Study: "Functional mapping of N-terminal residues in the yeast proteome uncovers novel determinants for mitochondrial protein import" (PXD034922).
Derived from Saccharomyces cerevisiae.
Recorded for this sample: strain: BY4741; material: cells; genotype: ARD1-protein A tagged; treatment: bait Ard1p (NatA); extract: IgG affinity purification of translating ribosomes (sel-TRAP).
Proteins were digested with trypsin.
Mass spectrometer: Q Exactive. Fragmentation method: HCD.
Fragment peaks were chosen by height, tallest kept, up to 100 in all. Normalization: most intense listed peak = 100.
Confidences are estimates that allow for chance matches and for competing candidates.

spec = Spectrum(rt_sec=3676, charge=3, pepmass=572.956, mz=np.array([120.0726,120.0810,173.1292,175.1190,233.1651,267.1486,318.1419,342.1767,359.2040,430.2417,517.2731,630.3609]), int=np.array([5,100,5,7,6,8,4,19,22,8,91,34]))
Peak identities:
  175.1190 y(1)
  359.2040 y(3)
  430.2417 y(4)
  517.2731 y(5)
  630.3609 y(6)
  342.1767 y(3)-NH3
  267.1486 a(2)
  120.0810 imm(F)
First choice: FFQSELSTFISAPSR
Probability correct: 90%
Modified residues: none; Molecular formula: C79H117N19O24; Calculated monoisotopic mass: 1715.8519 Da; Bond coverage: 5 of 14; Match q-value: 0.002; Organism: Saccharomyces cerevisiae; Measured neutral mass: 1715.846 Da; Residues whose order the peaks leave open: F1-F9, P13-S14